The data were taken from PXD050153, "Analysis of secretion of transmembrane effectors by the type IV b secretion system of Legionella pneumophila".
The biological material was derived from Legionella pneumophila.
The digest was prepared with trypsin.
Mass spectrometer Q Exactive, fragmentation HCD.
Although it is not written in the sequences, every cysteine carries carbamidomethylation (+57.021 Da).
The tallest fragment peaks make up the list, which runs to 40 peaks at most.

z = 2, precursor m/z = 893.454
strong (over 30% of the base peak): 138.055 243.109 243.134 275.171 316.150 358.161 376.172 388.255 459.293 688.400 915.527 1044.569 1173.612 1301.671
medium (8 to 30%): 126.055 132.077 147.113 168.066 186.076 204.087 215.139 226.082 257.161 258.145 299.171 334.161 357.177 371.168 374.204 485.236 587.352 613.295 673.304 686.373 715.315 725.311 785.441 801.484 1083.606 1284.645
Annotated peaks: y1 (147.11) | y2 (275.17) | y3 (388.26) | y4 (459.29) | y5 (587.35) | y6 (688.40) | y7 (801.48) | y8 (915.53) | y9 (1044.57) | y10 (1173.61) | y11 (1301.67) | b2 (243.13) | b3 (357.18) | b4 (485.24) | b5 (613.30) | y2-H2O (257.16) | y2-NH3 (258.15) | y11-NH3 (1284.65) | b6-NH3 (725.31) | a2 (215.14) | int NQ (243.11) | int NQQ (371.17)
Best match: LENQQEENITQALQK
Reliability: 99%
Modifications: none | Monoisotopic mass: 1784.8905 Da | Explained intensity: 60% | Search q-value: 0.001 | Protein match: Lpg2327 family Dot/Icm T4SS effector (JBJ86_05630, A0AAN5PIP4) | Taxon: Legionella pneumophila | Neutral mass: 1784.893 Da